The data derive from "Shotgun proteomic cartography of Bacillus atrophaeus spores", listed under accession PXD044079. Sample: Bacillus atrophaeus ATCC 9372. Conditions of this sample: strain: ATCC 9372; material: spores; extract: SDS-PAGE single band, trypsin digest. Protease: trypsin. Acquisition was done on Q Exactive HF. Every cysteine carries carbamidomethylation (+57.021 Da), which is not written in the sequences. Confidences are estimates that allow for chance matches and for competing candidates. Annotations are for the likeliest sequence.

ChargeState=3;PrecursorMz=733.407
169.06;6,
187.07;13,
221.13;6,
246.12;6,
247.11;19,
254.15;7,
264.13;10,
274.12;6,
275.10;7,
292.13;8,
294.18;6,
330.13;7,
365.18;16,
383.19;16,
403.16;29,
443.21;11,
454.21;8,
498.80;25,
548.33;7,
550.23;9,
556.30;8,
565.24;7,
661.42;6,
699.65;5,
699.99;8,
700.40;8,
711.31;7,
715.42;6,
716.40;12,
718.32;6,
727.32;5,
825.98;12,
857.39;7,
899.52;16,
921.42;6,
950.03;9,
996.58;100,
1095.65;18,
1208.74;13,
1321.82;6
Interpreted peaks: 169.06 (b2-H2O); 187.07 (b2); 330.13 (int(DDV)); 383.19 (b4-H2O); 443.21 (int(DDVL)); 498.80 (y9(2+)); 548.33 (y10(2+)); 661.42 (y12(2+)); 700.40 (y6); 825.98 (y15(2+)); 950.03 (y17(2+)); 996.58 (y9); 1095.65 (y10); 1208.74 (y11); 1321.82 (y12)
Best hit: EGLTFDDVLLVPAKSEVLPR
Reliability: fairly confident
Modifications: none | Elemental formula: C100H164N24O31 | Calculated mass: 2197.1994 Da | Explained intensity: 53% | Cleavages seen: 8 of 19 | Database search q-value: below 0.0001 | From protein: Inosine-5'-monophosphate dehydrogenase (guaB, A0ABM5M3C1) | Location: 9-28 | Species: Bacillus atrophaeus | Order not shown by the fragments: E1-G2, T4-F5, D6-V8, P12-K14, S15-R20